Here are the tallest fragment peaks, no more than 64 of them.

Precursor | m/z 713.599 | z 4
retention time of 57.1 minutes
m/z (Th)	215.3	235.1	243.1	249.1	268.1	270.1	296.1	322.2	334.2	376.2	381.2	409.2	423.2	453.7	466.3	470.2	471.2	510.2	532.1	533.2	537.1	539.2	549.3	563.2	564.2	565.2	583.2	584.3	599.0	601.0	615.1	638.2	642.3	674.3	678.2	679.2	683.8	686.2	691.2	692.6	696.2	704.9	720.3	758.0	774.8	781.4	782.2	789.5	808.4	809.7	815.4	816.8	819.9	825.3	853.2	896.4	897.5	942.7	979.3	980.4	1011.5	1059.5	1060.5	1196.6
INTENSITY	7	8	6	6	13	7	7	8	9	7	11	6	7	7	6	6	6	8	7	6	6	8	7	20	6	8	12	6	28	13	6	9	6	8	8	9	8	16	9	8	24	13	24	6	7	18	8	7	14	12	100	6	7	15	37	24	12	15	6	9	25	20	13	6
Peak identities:
mz,ion
322.2,y2 +FR
563.2,y4 +LQ
678.2,y5 +D
825.3,y6 +F
896.4,y7 +A
1059.5,y8 +Y
1196.6,y9 +H
599.0,y9^2+
642.3,y10^2+ +S
942.7,y15^2+
720.3,y17^3+ +HH
781.4,y19^3+ +AI
815.4,y20^3+ +T
853.2,y21^3+ +I
296.1,b3 +(pyro)-QAI
409.2,b4 +I
510.2,b5 +T
679.2,b12^2+
808.4,y6-NH3
268.1,a3
381.2,a4
897.5,y7 iso1
1060.5,y8 iso1
Proposed sequence: (pyro)-QAIITAIHHMEENPSHYAFDLQFR - 99%
Modified residues: cyclisation to pyroglutamate on the N-terminus
Calculated monoisotopic mass: 2850.3548 Da
Share of listed intensity explained: 54%
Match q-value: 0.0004
Protein: Putative uncharacterized protein YvcB (yvcB, O06966)
Location: 541-564
Order not shown by the fragments: Q1-I3, A6-I7, M10-E12, N13-P14, L21-Q22, F23-R24

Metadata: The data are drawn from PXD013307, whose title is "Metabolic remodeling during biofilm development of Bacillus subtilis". The origin of the sample is Bacillus subtilis subsp. subtilis NCIB 3610 = ATCC 6051 = DSM 10. Experimental condition: strain: NCIB 3610; material: pellicle biofilm cells; time: 28 h. The proteins were cleaved with trypsin. The method of fragmentation was HCD. Fragment m/z values are accurate only to about 0.5.